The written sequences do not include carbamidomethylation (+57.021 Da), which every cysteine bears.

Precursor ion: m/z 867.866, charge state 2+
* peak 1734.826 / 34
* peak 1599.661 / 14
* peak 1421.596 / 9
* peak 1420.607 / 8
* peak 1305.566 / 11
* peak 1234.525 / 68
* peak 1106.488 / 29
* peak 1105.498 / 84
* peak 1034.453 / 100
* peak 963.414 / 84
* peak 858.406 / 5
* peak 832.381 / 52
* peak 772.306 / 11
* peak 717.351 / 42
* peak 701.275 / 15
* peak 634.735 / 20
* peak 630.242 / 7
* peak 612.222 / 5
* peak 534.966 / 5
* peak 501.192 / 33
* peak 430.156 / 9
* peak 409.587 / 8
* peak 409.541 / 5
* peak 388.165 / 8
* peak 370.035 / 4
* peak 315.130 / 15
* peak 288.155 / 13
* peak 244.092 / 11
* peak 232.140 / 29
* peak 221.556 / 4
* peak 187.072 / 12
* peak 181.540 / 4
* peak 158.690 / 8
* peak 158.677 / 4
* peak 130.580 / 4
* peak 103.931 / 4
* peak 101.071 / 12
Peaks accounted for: {"y10": 1034.453, "y9": 963.414, "y11": 1105.498, "y12": 1234.525, "y8": 832.381, "y7": 717.351, "b5": 501.192, "y2": 232.140, "b3": 315.130, "b7": 701.275, "b2": 187.072, "Imm-Q": 101.071, "b8": 772.306, "y13": 1305.566, "int. QD": 244.092, "b4": 430.156, "y14": 1420.607, "b6": 630.242, "b6-H2O": 612.222}
ID: DAQDAEAAMDGAELDGR
Confidence in the match: very high
Elemental formula: C67H107N21O31S
Calculated monoisotopic mass: 1733.7163 Da
Matched intensity: 77%
Backbone bonds with an ion: 10 of 16
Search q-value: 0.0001
From protein: Serine/arginine-rich splicing factor 8 (SRSF8, Q9BRL6)
Neutral mass: 1733.717 Da

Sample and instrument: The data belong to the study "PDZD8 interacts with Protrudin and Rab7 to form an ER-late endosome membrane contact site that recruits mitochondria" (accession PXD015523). Organism(s): Homo sapiens. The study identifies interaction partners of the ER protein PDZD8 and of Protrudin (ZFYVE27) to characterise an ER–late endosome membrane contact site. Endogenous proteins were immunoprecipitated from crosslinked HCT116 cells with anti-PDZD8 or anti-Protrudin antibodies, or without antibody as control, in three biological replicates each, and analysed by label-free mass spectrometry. Conditions of this sample: strain: HCT116; material: cells; treatment: DSP crosslinking; extract: immunoprecipitation, on-bead tryptic digest. Digest: trypsin. Measured on Q Exactive Plus. Where isotope peaks gave a fragment's charge, it was converted to its singly charged m/z.